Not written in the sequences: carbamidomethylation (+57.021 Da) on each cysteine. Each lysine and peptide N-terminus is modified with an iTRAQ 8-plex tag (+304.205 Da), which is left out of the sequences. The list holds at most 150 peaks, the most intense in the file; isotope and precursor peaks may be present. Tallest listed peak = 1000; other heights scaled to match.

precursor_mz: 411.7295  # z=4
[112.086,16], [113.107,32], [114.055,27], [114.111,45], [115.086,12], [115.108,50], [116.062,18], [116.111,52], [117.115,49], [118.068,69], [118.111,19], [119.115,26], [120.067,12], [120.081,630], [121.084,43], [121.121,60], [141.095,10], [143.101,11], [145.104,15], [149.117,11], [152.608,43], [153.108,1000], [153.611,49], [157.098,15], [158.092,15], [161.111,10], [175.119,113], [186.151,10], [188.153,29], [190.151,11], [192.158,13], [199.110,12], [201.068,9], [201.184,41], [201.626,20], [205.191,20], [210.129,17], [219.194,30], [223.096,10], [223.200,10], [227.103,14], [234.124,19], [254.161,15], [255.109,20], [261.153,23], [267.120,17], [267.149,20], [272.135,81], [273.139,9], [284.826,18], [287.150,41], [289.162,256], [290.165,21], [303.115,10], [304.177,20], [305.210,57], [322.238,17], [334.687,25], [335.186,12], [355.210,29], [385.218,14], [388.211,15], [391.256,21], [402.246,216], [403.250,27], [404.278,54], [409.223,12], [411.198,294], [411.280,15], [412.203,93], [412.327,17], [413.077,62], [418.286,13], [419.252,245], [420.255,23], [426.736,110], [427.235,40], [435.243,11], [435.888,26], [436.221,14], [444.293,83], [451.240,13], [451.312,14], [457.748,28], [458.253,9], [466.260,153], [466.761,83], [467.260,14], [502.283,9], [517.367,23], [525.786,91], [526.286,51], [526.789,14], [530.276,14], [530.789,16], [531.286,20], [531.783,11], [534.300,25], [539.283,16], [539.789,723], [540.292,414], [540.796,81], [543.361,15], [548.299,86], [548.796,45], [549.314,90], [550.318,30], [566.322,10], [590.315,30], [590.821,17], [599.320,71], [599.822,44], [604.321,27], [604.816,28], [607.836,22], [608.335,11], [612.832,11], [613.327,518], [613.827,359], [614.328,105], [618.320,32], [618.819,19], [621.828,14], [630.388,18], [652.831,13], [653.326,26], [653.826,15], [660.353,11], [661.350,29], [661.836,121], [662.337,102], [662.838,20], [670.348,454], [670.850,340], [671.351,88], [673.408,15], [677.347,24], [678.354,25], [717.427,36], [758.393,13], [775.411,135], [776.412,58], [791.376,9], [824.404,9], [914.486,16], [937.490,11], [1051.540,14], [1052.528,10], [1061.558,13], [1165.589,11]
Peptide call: NFFRPEFLNR
Est. probability: 99%
PTMs: only the fixed ones
Chemical formula: C70[13C]7H114N21[15N]O18
Mass error: +0.1 ppm
Intensity explained: 50%
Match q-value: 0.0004
Protein's organism: Phaeodactylum tricornutum
Observed mass: 1642.889 Da
Residues whose order the peaks leave open: none
Fragment ions:
mz,ion
539.789,y8^2
613.327,y9^2
540.292,y8^2 iso1
613.827,y9^2 iso1
289.162,y2
419.252,b1
402.246,y3
466.260,y7^2
775.411,y6
175.119,y1
426.736,b4-17^2
614.328,y9^2 iso2
549.314,y4
548.299,b6^2
466.761,y7^2 iso1
540.796,y8^2 iso2
272.135,y2-17
121.121,reporter
776.412,y6 iso1
305.210,cleaved tag
116.111,reporter
115.108,reporter
117.115,reporter
548.796,b6^2 iso1
114.111,reporter
427.235,b4-17^2 iso1
113.107,reporter
550.318,y4 iso1
604.816,y9-17^2
457.748,y7-17^2
604.321,y9-18^2
403.250,y3 iso1
119.115,reporter
678.354,y5
420.255,b1 iso1
290.165,y2 iso1
391.256,a1
531.286,y8-17^2
201.626,y3^2
304.177,internal FR
118.111,reporter
112.086,imm(R-17)
914.486,y7-17
539.283,b6-18^2
530.789,y8-18^2
158.092,y1-17
388.211,y6^2
254.161,internal RP
385.218,y3-17
227.103,internal PE
621.828,b7^2
530.276,internal FRPE
467.260,y7^2 iso2
758.393,y6-17
1061.558,y8-17
409.223,y9^3
435.243,b4^2
612.832,b7-18^2
531.783,y8-17^2 iso1
660.353,y5-18
566.322,b2
273.139,y2-17 iso1
458.253,y7-17^2 iso1

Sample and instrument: The sample was prepared from Phaeodactylum tricornutum. The digesting enzyme was trypsin. The peptides were measured on LTQ Orbitrap Velos.